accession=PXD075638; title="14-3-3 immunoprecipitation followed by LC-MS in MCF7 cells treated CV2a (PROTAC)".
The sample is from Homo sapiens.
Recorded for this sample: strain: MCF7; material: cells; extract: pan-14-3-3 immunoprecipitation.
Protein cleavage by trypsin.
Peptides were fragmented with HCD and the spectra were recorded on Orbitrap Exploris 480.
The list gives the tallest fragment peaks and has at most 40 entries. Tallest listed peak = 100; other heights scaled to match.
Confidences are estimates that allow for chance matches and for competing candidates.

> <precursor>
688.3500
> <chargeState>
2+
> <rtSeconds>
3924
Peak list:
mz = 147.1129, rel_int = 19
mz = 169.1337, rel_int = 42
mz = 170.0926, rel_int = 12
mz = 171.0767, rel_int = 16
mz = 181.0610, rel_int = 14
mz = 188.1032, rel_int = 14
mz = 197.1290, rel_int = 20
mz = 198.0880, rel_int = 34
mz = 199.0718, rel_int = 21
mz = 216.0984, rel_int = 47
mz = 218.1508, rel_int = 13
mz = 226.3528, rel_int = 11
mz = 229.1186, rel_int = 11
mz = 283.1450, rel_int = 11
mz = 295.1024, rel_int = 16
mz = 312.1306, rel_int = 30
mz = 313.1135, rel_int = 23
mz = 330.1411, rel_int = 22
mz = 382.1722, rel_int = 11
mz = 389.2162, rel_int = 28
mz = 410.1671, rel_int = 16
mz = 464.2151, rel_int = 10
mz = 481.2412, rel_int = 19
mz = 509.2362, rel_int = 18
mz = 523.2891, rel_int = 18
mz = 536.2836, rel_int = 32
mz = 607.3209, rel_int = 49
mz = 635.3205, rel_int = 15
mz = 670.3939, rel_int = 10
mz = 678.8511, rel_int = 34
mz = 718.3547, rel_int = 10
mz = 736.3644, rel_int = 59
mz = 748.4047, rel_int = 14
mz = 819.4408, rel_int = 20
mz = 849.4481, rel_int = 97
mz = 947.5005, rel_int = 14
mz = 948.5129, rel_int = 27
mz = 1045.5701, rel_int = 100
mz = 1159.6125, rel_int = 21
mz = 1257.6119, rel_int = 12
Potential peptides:
  LDEAQAIMSELR (prob. 0.90)
Monoisotopic mass: 1374.6813 Da; Mass error: +3.0 ppm; Share of listed intensity explained: 7%; Cleavages seen: 5 of 11; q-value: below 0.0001; Taxon: Homo sapiens; Order taken from the database: L1-D2, E3-A4, M8-R12
Fragment matches:
229.1186: b2
635.3205: y5
748.4047: y6
819.4408: y7
947.5005: y8